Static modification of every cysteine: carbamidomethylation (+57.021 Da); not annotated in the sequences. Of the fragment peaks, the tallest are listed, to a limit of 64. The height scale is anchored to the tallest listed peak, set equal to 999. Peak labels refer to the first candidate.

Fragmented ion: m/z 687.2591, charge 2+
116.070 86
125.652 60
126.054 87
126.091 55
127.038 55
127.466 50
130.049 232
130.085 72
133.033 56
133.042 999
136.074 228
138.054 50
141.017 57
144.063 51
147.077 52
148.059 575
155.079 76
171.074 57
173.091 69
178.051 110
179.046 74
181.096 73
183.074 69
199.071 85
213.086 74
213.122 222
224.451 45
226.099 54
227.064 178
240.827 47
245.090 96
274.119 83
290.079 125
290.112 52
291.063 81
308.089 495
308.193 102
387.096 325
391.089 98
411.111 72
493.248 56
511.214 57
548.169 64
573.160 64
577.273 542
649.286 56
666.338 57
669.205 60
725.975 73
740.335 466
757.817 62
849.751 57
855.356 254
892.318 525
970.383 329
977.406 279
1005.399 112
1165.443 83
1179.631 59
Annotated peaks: 130.049 [y(1)-H2O]; 133.042 [imm. C(cam)]; 136.074 [imm. Y]; 148.059 [y(1)]; 290.079 [y(2)-H2O]; 308.089 [y(2)]; 391.089 [internal-CDD]; 577.273 [y(4)]; 740.335 [y(5)]; 855.356 [y(6)]; 970.383 [y(7)]
Putative peptide: [+43.0058]-EACDDYRLCE
Probability: 0.99
Error: +0.9 ppm
Measured neutral mass: 1372.504 Da
Residues whose order the peaks leave open: E1-C3, R7-L8

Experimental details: This sample is of Homo sapiens origin. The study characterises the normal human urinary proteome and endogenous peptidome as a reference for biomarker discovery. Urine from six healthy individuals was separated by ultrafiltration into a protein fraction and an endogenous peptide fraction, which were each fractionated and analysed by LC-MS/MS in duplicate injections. Conditions of this sample: material: urine; clinical group: healthy; extract: endogenous peptide fraction (ultrafiltrate); fraction: fraction 3-5; method: LC-MS/MS, Q Exactive. Fragmented by HCD.